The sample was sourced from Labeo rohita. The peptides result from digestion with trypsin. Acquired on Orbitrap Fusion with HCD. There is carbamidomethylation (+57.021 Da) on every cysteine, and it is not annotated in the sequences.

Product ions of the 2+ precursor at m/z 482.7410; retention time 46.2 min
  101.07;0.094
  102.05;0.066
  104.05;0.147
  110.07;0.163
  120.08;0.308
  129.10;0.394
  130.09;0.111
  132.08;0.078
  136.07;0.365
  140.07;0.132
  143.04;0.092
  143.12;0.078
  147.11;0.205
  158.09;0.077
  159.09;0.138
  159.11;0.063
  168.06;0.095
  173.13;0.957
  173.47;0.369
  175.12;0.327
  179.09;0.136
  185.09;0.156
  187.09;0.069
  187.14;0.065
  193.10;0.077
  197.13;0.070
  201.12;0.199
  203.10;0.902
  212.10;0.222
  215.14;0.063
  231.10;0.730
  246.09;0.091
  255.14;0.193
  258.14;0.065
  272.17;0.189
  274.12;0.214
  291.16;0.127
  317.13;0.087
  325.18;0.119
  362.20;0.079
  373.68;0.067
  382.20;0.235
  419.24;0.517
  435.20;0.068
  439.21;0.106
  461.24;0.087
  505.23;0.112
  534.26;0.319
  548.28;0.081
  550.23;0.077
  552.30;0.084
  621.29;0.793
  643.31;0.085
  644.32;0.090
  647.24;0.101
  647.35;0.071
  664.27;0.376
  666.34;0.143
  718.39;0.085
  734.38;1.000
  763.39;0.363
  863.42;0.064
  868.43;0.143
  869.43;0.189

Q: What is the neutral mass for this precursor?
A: 963.467 Da, found by subtracting 1.00728 from the m/z and multiplying the difference by 2.

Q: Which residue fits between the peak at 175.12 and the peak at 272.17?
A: Observed 97.05, residue mass 97.05, matched to proline (P).

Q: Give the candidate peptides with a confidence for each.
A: TEISDFPR (0.99)

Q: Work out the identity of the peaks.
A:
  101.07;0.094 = ?
  102.05;0.066 = imm E
  104.05;0.147 = ?
  110.07;0.163 = ?
  120.08;0.308 = imm F
  129.10;0.394 = ?
  130.09;0.111 = ?
  132.08;0.078 = ?
  136.07;0.365 = ?
  140.07;0.132 = ?
  143.04;0.092 = ?
  143.12;0.078 = ?
  147.11;0.205 = ?
  158.09;0.077 = y1-NH3
  159.09;0.138 = ?
  159.11;0.063 = ?
  168.06;0.095 = ?
  173.13;0.957 = internal IS-CO
  173.47;0.369 = ?
  175.12;0.327 = y1
  179.09;0.136 = ?
  185.09;0.156 = ?
  187.09;0.069 = ?
  187.14;0.065 = ?
  193.10;0.077 = ?
  197.13;0.070 = ?
  201.12;0.199 = internal IS
  203.10;0.902 = a2
  212.10;0.222 = ?
  215.14;0.063 = ?
  231.10;0.730 = b2
  246.09;0.091 = ?
  255.14;0.193 = y2-NH3
  258.14;0.065 = ?
  272.17;0.189 = y2
  274.12;0.214 = ?
  291.16;0.127 = ?
  317.13;0.087 = ?
  325.18;0.119 = ?
  362.20;0.079 = ?
  373.68;0.067 = ?
  382.20;0.235 = ?
  419.24;0.517 = y3
  435.20;0.068 = ?
  439.21;0.106 = ?
  461.24;0.087 = ?
  505.23;0.112 = ?
  534.26;0.319 = y4
  548.28;0.081 = ?
  550.23;0.077 = ?
  552.30;0.084 = ?
  621.29;0.793 = y5
  643.31;0.085 = ?
  644.32;0.090 = ?
  647.24;0.101 = ?
  647.35;0.071 = ?
  664.27;0.376 = ?
  666.34;0.143 = ?
  718.39;0.085 = ?
  734.38;1.000 = y6
  763.39;0.363 = ?
  863.42;0.064 = y7
  868.43;0.143 = ?
  869.43;0.189 = ?

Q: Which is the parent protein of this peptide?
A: Beta-hexosaminidase (ROHU_005274, A0A498N2V4), residues 312 to 319; the same sequence is also encoded elsewhere (other genes: 2).